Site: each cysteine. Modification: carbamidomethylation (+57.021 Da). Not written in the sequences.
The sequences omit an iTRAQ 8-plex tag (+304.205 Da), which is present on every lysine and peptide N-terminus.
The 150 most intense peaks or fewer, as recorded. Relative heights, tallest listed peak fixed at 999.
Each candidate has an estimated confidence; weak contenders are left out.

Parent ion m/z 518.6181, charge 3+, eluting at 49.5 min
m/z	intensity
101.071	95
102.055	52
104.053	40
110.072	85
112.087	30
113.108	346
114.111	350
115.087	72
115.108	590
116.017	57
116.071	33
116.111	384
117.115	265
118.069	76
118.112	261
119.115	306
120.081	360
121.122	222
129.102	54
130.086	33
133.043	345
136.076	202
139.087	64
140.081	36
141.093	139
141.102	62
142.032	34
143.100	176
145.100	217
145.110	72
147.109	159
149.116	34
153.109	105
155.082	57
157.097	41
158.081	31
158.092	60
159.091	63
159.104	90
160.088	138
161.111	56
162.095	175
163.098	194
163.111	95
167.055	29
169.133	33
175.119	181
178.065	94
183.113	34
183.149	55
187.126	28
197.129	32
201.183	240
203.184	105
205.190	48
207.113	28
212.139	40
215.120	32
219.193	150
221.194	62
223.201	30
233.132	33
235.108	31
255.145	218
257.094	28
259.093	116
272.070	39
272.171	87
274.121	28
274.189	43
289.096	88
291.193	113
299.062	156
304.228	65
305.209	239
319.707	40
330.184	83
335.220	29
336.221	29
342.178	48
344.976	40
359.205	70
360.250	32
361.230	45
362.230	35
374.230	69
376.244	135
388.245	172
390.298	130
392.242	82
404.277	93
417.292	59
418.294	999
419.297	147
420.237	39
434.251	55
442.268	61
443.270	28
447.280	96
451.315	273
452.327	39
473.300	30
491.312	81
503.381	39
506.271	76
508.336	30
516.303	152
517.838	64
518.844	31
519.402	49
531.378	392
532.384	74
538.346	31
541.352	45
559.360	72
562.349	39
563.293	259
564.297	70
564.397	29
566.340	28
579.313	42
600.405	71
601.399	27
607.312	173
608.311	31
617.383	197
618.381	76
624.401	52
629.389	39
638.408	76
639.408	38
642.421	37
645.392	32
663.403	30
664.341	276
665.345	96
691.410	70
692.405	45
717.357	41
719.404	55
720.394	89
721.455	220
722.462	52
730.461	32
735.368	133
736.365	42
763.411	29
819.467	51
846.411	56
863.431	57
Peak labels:
  101.071 immonium Q
  112.087 immonium R-NH3
  113.108 tag reporter
  114.111 tag reporter
  115.108 tag reporter
  116.111 tag reporter
  117.115 tag reporter
  118.112 tag reporter
  119.115 tag reporter
  121.122 tag reporter
  133.043 immonium C(cam)
  158.092 y1-NH3
  175.119 y1
  255.145 y2-NH3
  272.171 y2
  342.178 y3-NH3
  359.205 y3
  390.298 a1
  418.294 b1
  419.297 b1 M+1
  503.381 a2
  506.271 y4
  531.378 b2
  532.384 b2 M+1
  563.293 y5
  564.297 y5 M+1
  664.341 y6
  665.345 y6 M+1
  691.410 b3
  717.357 y7-H2O
  735.368 y7
  736.365 y7 M+1
  819.467 b4
  846.411 y8-NH3
  863.431 y8
Plausible peptides:
* LICQATGFSPR (99%)
Mods: only the fixed ones | Explained intensity: 44% | Cleavages seen: 10 of 10 | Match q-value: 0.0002

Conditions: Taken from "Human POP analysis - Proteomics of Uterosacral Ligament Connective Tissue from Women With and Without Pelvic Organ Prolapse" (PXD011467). The sample was prepared from Homo sapiens. Experimental condition: material: uterosacral ligament connective tissue. Digestion of the proteins employed trypsin. For these measurements the instrument was Q Exactive.